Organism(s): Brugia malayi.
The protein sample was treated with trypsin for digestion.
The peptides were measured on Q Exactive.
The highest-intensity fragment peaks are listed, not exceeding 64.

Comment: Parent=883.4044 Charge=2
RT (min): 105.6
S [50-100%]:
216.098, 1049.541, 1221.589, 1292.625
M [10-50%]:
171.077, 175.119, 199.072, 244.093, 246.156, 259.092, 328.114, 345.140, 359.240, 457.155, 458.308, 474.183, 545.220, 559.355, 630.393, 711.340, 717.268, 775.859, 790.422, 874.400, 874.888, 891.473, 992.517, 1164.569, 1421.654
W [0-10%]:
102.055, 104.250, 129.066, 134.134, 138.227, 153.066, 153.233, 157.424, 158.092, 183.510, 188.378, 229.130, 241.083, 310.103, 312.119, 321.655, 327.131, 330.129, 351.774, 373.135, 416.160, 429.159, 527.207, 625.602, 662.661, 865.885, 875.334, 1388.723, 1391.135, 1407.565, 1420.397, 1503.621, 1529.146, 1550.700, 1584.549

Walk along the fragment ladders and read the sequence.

A neutral mass of 1764.794 Da follows from the precursor at m/z 883.4044 with charge 2+.

y fragments, read from the C-terminus, starting with one water and one proton (19.018):
y1 175.119: +156.101 = R
y2 246.156: +71.037 = A
y3 359.240: +113.084 = L/I
y4 458.308: +99.068 = V
y5 559.355: +101.047 = T
y6 630.393: +71.038 = A
y7 790.422: +160.029 = C(+57.02)
y8 891.473: +101.051 = T
y9 992.517: +101.044 = T
y10 1049.541: +57.024 = G
y11 1164.569: +115.028 = D
y12 1221.589: +57.020 = G
y13 1292.625: +71.036 = A
y15 1550.700: +258.075 = a gap consistent with E + E
MH+ minus the last y ion: 215.10 = possibly N + T, or Q + S (order not shown)

For the b series, read from the N-terminus and start from a proton (1.007):
b2 216.098: +215.091 = possibly N + T, or Q + S (order not shown)
b3 345.140: +129.042 = E
b4 474.183: +129.043 = E
b5 545.220: +71.037 = A
b7 717.268: +172.048 = possibly D + G (order not shown)
b9 875.334: +158.066 = possibly A + S, or G + T (order not shown)
b? 1407.565: +532.231 = an open gap
From the last b ion to the whole peptide (MH+, less water): 340.23 = an open gap

That gives [215.091 Da]EEAGDGTTC[Carbamidomethyl]ATVLAR; these steps do not settle the rest. I and L are not distinguished.

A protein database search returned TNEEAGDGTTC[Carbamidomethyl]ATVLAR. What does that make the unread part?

Gap 215.091 -> TN (215.091)
Calculated mass 1764.795 Da; observed 1764.794 Da.

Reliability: 0.99
Peaks accounted for: 1221.59 y12 | 1292.63 y13 | 1049.54 y10 | 216.10 b2 | 359.24 y3 | 874.40 prec-H2O²⁺ | 175.12 y1 | 345.14 b3 | 891.47 y8 | 246.16 y2 | 474.18 b4 | 790.42 y7 | 545.22 b5 | 992.52 y9 | 630.39 y6 | 717.27 b7 | 244.09 internal NE | 559.36 y5 | 458.31 y4 | 874.89 prec-NH3²⁺ | 775.86 y15²⁺ | 199.07 b2-NH3 | 1164.57 y11 | 328.11 b3-NH3 | 711.34 y14²⁺ | 457.16 b4-NH3 | 259.09 internal EE | 129.07 internal AG | 102.06 immonium E | 373.14 internal NEE | 330.13 internal EEA | 1407.57 b14 | 312.12 internal EEA-H2O | 1503.62 b15-NH3 | 875.33 b9 | 229.13 y2-NH3 | 1550.70 y15 | 527.21 b5-H2O | 327.13 b3-H2O | 241.08 internal EE-H2O | 158.09 y1-NH3